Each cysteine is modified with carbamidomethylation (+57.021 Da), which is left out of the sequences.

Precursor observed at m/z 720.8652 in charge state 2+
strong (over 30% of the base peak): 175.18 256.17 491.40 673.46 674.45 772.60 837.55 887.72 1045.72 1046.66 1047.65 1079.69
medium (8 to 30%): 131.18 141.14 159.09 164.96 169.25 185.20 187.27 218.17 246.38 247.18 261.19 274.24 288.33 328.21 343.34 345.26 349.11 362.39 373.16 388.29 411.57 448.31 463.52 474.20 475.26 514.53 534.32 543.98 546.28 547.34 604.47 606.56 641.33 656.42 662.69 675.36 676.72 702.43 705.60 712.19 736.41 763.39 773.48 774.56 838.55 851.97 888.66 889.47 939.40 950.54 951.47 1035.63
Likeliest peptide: [-17.0265]-QLHELTYNANVR [0.99]
Modified residues: cyclisation to pyroglutamate on the N-terminus | Chemical formula: C63H97N19O20 | Calculated mass: 1439.7157 Da | Error: +0.1 ppm | Bond coverage: 7 of 11 | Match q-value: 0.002 | Source protein: Extracellular solute-binding protein, family 5 (DR_1955, Q9RT14) | Residues: 472-483 | Organism: Deinococcus radiodurans | Order not fixed by the main ion series: Q1-H3, Y7-A9
Identified fragments: 175.18 [y(1)] | 256.17 [y(2)-H2O] | 274.24 [y(2)] | 345.26 [b(3)-NH3] | 362.39 [b(3)] | 388.29 [y(3)] | 474.20 [b(4)-NH3] | 491.40 [b(4)] | 604.47 [b(5)] | 705.60 [b(6)] | 712.19 [precursor-H2O++] | 736.41 [y(6)] | 837.55 [y(7)] | 838.55 [y(7) isotope] | 950.54 [y(8)] | 951.47 [y(8) isotope] | 1035.63 [b(9)-H2O] | 1079.69 [y(9)]

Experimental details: Protease for the digest: trypsin. Method used for fragmentation: HCD. MS2 resolution: low (0.5 m/z tolerance).